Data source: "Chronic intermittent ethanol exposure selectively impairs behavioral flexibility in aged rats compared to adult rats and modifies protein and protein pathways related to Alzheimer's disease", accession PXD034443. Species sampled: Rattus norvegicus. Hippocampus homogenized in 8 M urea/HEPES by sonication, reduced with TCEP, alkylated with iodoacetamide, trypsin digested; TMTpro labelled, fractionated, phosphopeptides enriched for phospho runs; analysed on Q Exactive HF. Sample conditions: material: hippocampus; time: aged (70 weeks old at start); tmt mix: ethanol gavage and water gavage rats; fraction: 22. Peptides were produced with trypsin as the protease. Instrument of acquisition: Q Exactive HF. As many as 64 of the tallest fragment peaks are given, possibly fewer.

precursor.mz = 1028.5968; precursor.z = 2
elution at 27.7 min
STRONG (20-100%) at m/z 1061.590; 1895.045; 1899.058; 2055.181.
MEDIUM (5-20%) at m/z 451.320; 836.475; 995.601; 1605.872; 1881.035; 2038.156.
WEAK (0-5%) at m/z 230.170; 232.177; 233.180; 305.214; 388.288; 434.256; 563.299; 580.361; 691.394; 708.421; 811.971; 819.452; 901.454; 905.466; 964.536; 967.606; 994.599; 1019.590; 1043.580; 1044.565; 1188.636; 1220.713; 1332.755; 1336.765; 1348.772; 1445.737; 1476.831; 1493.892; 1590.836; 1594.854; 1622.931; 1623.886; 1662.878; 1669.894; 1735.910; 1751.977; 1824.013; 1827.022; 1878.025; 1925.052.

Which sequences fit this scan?
1. [TMTpro]-EEK[TMTpro]PQQQEK[TMTpro] | 99%

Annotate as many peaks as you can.
451.32 y1, 580.36 y2, 708.42 y3, 836.48 y4, 964.54 y5, 1061.59 y6, 1493.89 y7, 1622.93 y8, 811.97 y8(2+), 434.26 b1, 563.30 b2, 995.60 b3, 1220.71 b5, 1348.77 b6, 1476.83 b7, 1605.87 b8, 691.39 y3-NH3, 819.45 y4-NH3, 1043.58 y6-H2O, 1044.57 y6-NH3, 967.61 a3, 1019.59 parent-H2O(2+), 305.21 tag ion

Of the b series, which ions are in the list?
b1, b2, b3, b5, b6, b7 and b8.

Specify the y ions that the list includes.
y1, y2, y3, y4, y5, y6, y7 and y8.

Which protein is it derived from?
Neurofilament medium polypeptide (Nefm, P12839), residues 694 to 702.

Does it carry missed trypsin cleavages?
Missed cleavages: none.